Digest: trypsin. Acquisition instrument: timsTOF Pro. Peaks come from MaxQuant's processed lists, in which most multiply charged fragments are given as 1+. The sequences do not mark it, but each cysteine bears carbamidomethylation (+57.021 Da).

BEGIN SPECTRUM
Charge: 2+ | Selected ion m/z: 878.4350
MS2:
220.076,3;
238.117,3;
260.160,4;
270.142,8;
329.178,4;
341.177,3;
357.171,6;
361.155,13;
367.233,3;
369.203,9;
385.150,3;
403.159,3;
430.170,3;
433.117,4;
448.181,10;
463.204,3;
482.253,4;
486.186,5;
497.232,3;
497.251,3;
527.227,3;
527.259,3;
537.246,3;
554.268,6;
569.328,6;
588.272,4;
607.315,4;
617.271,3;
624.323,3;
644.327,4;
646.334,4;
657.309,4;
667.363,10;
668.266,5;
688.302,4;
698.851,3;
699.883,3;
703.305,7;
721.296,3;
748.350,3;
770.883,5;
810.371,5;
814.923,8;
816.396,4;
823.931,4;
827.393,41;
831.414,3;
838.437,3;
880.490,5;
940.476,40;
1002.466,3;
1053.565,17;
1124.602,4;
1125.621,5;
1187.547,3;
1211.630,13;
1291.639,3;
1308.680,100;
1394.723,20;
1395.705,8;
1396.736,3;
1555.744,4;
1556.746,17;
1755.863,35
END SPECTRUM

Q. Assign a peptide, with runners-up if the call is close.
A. SICSPSALICLGQHGR
Conf.: high, 99%

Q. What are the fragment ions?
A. 1308.680 y_12; 827.393 y_7; 940.476 y_8; 1755.863 prec; 1053.565 y_9; 1211.630 y_11; 361.155 b_3; 667.363 y_6; 448.181 b_4; 369.203 y_3; 1395.705 y_13; 703.305 b_7; 554.268 y_5; 810.371 y_7-NH3; 646.334 y_12-NH3(2+); 1555.744 y_14; 1124.602 y_10; 816.396 b_8; 430.170 b_4-H2O; 497.251 y_4; 1291.639 y_12-NH3; 527.227 b_5-H2O; 537.246 y_5-NH3

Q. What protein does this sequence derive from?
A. Adam6 protein (Adam6a, Q32NZ3), residues 322 to 337.

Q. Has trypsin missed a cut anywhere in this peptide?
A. None were missed.